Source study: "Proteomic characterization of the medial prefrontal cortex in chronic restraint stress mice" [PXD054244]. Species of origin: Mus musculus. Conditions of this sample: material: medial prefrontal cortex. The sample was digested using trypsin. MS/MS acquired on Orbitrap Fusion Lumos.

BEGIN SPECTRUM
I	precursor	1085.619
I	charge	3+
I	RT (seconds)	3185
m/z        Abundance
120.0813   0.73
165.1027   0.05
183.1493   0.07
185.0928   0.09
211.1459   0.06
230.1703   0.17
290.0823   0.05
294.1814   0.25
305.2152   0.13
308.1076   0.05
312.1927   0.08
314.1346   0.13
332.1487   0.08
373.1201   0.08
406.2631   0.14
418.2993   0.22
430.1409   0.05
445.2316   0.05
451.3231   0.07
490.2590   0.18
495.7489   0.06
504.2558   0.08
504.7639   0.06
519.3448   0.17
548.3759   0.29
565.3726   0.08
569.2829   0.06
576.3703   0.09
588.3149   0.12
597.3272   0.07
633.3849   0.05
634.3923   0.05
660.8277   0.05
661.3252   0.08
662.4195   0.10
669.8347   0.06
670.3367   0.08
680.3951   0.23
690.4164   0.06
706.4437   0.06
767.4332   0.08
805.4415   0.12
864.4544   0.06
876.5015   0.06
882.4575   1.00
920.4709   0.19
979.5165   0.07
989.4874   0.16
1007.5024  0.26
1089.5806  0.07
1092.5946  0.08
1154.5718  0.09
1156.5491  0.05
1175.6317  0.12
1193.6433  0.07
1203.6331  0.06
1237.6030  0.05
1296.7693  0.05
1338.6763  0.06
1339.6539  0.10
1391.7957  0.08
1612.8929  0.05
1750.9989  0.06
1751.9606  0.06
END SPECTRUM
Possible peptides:
* (tmtpro)-LFDSDPITVVLPEEVSK(tmtpro)DNPK(tmtpro) (secure, 99%)
PTMs: a TMTpro tag on the N-terminus, a TMTpro tag on K17 and a TMTpro tag on K21
Molecular formula: C129[13C]21H243N27[15N]6O45
Theoretical neutral mass: 3253.8267 Da
Share of listed intensity explained: 52%
Bonds covered: 14 of 20
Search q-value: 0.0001
Source protein: Clusterin (Clu, Q06890)
Protein positions: 408-428
Taxon: Mus musculus
Precursor neutral mass: 3253.835 Da
Order not shown by the fragments: P12-V15, S16-D18
Peak identities:
882.46	b5
120.08	imm. F
548.38	y2
294.18	int. PIT-H2O
680.40	b3
418.30	b1
305.22	intact tag
1175.63	b8-H2O
662.42	y3
565.37	b2
767.43	b4
1092.59	b7
312.19	int. PIT
1391.80	b10
1193.64	b8
451.32	y1
979.52	b6
183.15	int. PI-CO
864.45	b5-H2O
1751.00	y10
211.15	int. PI
1296.77	y6